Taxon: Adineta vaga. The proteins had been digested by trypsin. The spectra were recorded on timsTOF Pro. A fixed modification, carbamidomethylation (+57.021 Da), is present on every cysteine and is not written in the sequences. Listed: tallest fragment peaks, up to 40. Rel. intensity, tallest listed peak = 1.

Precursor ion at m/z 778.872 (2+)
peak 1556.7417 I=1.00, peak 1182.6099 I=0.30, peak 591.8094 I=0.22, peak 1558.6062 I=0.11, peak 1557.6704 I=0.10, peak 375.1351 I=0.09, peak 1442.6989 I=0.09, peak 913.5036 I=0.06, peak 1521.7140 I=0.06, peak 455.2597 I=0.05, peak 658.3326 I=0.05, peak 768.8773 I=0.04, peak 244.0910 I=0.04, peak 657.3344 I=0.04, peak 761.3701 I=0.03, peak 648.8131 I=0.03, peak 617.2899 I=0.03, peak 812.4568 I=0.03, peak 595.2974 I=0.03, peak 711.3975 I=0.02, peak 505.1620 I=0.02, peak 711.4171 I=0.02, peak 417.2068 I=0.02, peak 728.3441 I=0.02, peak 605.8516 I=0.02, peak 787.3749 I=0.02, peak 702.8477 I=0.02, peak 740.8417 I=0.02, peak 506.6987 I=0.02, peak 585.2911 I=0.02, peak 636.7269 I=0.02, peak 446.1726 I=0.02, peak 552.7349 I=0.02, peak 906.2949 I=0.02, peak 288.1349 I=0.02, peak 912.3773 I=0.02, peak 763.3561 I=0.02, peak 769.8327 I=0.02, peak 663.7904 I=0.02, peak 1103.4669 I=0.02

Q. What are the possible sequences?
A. NEMPGDTTQKPGPGK (prob. 0.99)

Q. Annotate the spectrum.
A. 1556.7417 parent, 1182.6099 y12, 591.8094 y12²⁺, 375.1351 b3, 1442.6989 y14, 913.5036 y9, 455.2597 y5, 244.0910 b2, 657.3344 y13²⁺, 648.8131 y13-NH3²⁺, 812.4568 y8, 711.4171 y7

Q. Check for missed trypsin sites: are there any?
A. Missed sites: 0.

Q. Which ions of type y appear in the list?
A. y5, y7, y8, y9, y12, y13 and y14.

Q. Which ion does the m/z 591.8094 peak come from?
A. It is y12²⁺ at m/z 591.8094: the last 12 residues (PGDTTQKPGPGK), charge 2+.